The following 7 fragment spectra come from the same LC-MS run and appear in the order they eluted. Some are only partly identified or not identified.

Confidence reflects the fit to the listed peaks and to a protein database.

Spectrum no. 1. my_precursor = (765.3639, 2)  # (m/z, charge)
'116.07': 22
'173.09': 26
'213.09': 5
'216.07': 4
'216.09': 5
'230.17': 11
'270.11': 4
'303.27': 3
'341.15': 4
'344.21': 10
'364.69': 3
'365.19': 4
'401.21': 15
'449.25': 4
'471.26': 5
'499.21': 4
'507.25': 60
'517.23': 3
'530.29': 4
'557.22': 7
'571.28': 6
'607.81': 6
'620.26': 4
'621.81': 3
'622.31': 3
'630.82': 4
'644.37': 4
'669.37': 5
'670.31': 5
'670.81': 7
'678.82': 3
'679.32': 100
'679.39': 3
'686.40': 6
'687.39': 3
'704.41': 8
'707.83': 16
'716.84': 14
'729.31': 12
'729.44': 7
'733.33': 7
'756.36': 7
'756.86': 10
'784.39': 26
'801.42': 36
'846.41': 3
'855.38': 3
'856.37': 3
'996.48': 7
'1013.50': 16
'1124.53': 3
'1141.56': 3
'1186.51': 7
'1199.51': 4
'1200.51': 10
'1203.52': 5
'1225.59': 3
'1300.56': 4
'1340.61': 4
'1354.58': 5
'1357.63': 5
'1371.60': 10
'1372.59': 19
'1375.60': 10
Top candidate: [TMT6plex]-NWRDPDQTDGP - secure, 99%
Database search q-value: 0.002 | Termini: one end was not made by the enzyme
Peak identities: 116.07 y1+; 173.09 y2+; 213.09 internal DP; 230.17 cleaved tag; 270.11 y3-H2O+; 341.15 internal PDQ; 344.21 b1+; 499.21 y5-H2O+; 507.25 b6++; 517.23 y5+; 530.29 b2+; 557.22 internal PDQTD; 571.28 b7++; 621.81 b8++; 622.31 b8++ M+1; 669.37 b3-NH3+; 670.31 b9-H2O++; 670.81 b9-NH3++; 679.32 b9++; 686.40 b3+; 707.83 b10++; 729.31 y7+; 756.36 prec-H2O++; 756.86 prec-NH3++; 784.39 b4-NH3+; 801.42 b4+; 996.48 b6-NH3+; 1013.50 b6+; 1124.53 b7-NH3+; 1141.56 b7+; 1186.51 y10+; 1225.59 b8-NH3+; 1340.61 b9-NH3+; 1357.63 b9+

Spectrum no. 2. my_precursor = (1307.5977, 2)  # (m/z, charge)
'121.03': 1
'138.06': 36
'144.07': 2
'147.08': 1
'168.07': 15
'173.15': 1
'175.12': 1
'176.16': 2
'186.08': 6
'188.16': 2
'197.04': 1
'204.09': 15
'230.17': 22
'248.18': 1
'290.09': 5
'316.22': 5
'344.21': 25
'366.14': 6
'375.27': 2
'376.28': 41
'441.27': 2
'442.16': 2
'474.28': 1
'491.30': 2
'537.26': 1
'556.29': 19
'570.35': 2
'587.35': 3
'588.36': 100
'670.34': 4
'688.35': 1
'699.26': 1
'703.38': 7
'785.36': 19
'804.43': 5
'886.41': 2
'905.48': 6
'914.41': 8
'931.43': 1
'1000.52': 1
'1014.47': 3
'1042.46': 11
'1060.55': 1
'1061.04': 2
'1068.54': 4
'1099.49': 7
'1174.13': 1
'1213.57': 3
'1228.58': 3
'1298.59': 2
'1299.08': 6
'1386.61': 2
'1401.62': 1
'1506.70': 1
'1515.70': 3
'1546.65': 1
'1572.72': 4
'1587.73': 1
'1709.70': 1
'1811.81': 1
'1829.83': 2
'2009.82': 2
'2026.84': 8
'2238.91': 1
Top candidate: [TMT6plex]-NPDNDEQGPW[Trp->Kynurenin]C[Carbamidomethyl]YTTDPDK[TMT6plex] - probable, 90%
Peak identities: 230.17 cleaved tag; 316.22 a1+; 344.21 b1+; 376.28 y1+; 441.27 b2+; 442.16 internal PDND; 474.28 y2-NH3+; 491.30 y2+; 556.29 b3+; 570.35 y3-H2O+; 588.36 y3+; 670.34 b4+; 699.26 internal PDNDEQ; 703.38 y4+; 785.36 b5+; 804.43 y5+; 886.41 a6+; 905.48 y6+; 914.41 b6+; 1014.47 a7+; 1042.46 b7+; 1068.54 y7+; 1099.49 b8+; 1228.58 y8+; 1298.59 prec-H2O++; 1299.08 prec-NH3++; 1386.61 b10+; 1401.62 y9-NH3+; 1515.70 y10+; 1546.65 b11+; 1572.72 y11+; 1709.70 b12+; 1811.81 y13-H2O+; 1829.83 y13+; 2009.82 b15-NH3+; 2026.84 b15+; 2238.91 b17+

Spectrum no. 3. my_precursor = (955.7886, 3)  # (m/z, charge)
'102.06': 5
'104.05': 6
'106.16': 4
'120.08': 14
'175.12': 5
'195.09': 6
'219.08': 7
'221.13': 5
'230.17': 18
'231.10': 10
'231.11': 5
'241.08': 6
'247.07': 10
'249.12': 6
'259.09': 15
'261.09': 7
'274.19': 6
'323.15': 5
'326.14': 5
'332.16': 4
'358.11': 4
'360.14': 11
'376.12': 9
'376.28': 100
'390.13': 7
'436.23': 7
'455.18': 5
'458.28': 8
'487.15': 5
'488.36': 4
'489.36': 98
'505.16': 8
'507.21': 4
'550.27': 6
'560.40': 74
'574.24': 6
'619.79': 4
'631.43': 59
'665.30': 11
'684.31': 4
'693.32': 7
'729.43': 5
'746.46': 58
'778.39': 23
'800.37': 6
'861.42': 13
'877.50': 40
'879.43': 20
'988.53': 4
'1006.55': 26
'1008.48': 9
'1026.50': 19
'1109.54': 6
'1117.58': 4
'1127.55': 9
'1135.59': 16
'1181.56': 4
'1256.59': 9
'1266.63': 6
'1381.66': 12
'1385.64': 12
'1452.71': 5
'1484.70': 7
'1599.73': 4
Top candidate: GHGALNDLTFTEEVDMEEMDAALK[TMT6plex] - secure, 99%
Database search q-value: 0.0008
Peak identities: 102.06 Imm-E; 104.05 Imm-M; 120.08 Imm-F; 195.09 b2+; 219.08 internal DM-CO; 221.13 internal TF-CO; 230.17 cleaved tag; 231.10 internal TE; 231.11 internal TF-H2O; 241.08 internal EE-H2O; 247.07 internal DM; 249.12 internal TF; 259.09 internal EE; 261.09 internal ME; 323.15 b4+; 358.11 internal DME-H2O; 360.14 internal TEE; 376.12 internal DME; 376.28 y1+; 390.13 internal MEE; 436.23 b5+; 489.36 y2+; 505.16 internal DMEE; 507.21 internal FTEE; 550.27 b6+; 560.40 y3+; 619.79 b12-H2O++; 631.43 y4+; 665.30 b7+; 684.31 b13-H2O++; 693.32 b13++; 746.46 y5+; 778.39 b8+; 800.37 b15++; 861.42 b9-H2O+; 877.50 y6+; 879.43 b9+; 988.53 y7-H2O+; 1006.55 y7+; 1026.50 b10+; 1109.54 b11-H2O+; 1117.58 y8-H2O+; 1127.55 b11+; 1135.59 y8+; 1256.59 b12+; 1266.63 y9+; 1381.66 y10+; 1385.64 b13+; 1484.70 b14+; 1599.73 b15+

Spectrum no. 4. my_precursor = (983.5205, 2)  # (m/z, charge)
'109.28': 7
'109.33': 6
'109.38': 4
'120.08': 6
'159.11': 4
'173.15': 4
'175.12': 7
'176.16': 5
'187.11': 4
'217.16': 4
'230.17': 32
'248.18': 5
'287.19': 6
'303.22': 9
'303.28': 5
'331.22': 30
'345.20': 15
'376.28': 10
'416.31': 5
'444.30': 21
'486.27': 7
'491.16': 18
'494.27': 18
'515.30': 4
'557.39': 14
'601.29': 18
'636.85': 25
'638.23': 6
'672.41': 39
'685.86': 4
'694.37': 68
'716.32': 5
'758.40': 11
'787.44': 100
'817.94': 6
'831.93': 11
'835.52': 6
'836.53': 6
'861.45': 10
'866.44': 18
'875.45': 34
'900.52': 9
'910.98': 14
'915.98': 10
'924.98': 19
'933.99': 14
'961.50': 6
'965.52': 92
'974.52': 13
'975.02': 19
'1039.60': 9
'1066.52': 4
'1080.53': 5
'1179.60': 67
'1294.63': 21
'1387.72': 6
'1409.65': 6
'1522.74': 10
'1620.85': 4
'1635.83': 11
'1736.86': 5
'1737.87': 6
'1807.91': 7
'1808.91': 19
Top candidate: [TMT6plex]-TILDDLRTDDQFSVV - secure, 99%
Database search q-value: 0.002 | Termini: one end was not made by the enzyme
Peak identities: 120.08 Imm-F; 159.11 internal SV-CO; 187.11 internal SV; 217.16 y2+; 230.17 cleaved tag; 303.22 a1+; 331.22 b1+; 416.31 a2+; 444.30 b2+; 486.27 internal DLRT; 557.39 b3+; 636.85 b9++; 672.41 b4+; 694.37 b10++; 758.40 b11++; 787.44 b5+; 831.93 b12++; 866.44 b13-H2O++; 875.45 b13++; 900.52 b6+; 915.98 b14-H2O++; 924.98 b14++; 974.52 prec-H2O++; 975.02 prec-NH3++; 1039.60 b7-NH3+; 1066.52 y9+; 1179.60 y10+; 1294.63 y11+; 1387.72 b10+; 1409.65 y12+; 1522.74 y13+; 1635.83 y14+

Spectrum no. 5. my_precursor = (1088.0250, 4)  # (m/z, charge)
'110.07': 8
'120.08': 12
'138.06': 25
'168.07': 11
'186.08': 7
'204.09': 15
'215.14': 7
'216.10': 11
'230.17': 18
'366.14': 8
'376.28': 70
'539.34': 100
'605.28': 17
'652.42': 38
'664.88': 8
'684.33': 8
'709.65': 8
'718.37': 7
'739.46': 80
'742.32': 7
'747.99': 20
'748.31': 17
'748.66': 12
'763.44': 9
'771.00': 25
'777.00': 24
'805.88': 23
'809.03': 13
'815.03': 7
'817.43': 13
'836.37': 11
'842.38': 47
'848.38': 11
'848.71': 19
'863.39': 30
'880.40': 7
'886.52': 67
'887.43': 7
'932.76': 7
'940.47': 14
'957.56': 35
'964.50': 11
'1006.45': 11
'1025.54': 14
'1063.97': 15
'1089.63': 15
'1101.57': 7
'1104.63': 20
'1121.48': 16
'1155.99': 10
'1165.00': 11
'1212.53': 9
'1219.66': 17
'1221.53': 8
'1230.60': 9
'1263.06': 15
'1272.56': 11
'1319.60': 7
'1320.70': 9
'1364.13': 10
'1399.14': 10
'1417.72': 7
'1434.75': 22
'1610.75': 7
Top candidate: [TMT6plex]-EMDIVFHEHQDN[Deamidated]GTQDDSLTLASVNTDFAFSLYK[TMT6plex] via the M+2 peak - probable, 90%
Peak identities: 110.07 Imm-H; 120.08 Imm-F; 215.14 internal LT; 216.10 internal NT; 230.17 cleaved tag; 376.28 y1+; 539.34 y2+; 605.28 b3+; 652.42 y3+; 684.33 b9++; 709.65 b16+++; 718.37 b4+; 739.46 y4+; 747.99 b17+++; 777.00 b18+++; 805.88 b11++; 817.43 b5+; 848.38 b20+++; 848.71 b20+++ M+1; 863.39 b12++; 886.52 y5+; 957.56 y6+; 964.50 b6+; 1006.45 b15++; 1063.97 b16++; 1101.57 b7+; 1104.63 y7+; 1121.48 b17++; 1155.99 b18-H2O++; 1165.00 b18++; 1212.53 b19-H2O++; 1219.66 y8+; 1221.53 b19++; 1230.60 b8+; 1263.06 b20-H2O++; 1319.60 b21-H2O++; 1320.70 y9+; 1364.13 b22++; 1399.14 b23-NH3++; 1417.72 y10-NH3+; 1434.75 y10+; 1610.75 b11+

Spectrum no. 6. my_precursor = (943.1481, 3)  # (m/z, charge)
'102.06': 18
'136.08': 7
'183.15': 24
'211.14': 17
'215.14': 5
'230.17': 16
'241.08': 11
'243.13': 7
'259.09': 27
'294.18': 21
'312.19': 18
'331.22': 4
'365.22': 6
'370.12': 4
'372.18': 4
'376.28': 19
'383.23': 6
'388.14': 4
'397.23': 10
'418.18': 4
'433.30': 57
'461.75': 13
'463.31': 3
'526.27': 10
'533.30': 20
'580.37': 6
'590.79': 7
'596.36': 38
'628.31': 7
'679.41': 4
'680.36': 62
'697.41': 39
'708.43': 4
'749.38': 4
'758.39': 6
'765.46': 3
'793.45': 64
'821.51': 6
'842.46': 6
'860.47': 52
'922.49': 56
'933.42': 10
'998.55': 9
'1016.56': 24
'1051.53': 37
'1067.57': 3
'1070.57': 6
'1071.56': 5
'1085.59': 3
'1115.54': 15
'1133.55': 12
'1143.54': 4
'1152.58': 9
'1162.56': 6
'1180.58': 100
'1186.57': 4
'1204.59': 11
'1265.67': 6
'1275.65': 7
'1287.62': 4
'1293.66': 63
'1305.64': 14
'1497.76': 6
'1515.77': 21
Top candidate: not identified

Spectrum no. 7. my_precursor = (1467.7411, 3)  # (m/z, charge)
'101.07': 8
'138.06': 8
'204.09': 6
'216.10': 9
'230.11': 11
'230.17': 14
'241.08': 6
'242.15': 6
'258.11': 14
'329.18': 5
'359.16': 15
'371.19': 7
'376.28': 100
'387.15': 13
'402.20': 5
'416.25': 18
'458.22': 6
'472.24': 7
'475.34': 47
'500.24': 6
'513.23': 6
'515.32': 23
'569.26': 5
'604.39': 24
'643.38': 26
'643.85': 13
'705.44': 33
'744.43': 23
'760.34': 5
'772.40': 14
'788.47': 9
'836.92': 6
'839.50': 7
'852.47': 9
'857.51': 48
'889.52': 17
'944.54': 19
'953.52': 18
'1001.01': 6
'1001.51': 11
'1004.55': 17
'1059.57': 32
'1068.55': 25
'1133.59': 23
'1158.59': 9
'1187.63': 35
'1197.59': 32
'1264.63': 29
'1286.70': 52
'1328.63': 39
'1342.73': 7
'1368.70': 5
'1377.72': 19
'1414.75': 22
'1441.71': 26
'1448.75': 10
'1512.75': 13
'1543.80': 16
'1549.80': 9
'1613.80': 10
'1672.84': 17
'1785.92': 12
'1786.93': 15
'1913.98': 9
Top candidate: [TMT6plex]-WVQTLSDQVQEELQSSQVTQELTALMEDTM[Oxidation]TEVK[TMT6plex] via the M+2 peak - probable, 95%
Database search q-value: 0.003
Peak identities: 101.07 Imm-Q; 216.10 internal QS; 230.11 internal QT; 230.17 cleaved tag; 242.15 internal LQ; 258.11 internal QE; 329.18 internal VQT; 359.16 internal TQE; 371.19 internal ELQ; 376.28 y1+; 387.15 internal QEE; 402.20 internal SSQV; 416.25 b1+; 458.22 internal ELQS; 472.24 internal TQEL; 475.34 y2+; 500.24 internal QEEL; 515.32 b2+; 604.39 y3+; 643.38 b3+; 705.44 y4+; 744.43 b4+; 788.47 y5-CH4SO+; 839.50 b5-H2O+; 852.47 y5+; 857.51 b5+; 889.52 y6-CH4SO+; 944.54 b6+; 953.52 y6+; 1004.55 y7-CH4SO+; 1059.57 b7+; 1068.55 y7+; 1133.59 y8-CH4SO+; 1187.63 b8+; 1197.59 y8+; 1264.63 y9-CH4SO+; 1286.70 b9+; 1328.63 y9+; 1377.72 y10-CH4SO+; 1414.75 b10+; 1441.71 y10+; 1448.75 y11-CH4SO+; 1512.75 y11+; 1543.80 b11+; 1549.80 y12-CH4SO+; 1613.80 y12+; 1672.84 b12+; 1785.92 b13+; 1786.93 b13+ M+1; 1913.98 b14+

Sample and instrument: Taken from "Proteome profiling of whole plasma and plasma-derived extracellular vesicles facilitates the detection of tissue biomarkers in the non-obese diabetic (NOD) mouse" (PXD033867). The sample was sourced from Mus musculus. Digestion of the proteins employed trypsin. Fragmentation: HCD; instrument: Q Exactive HF.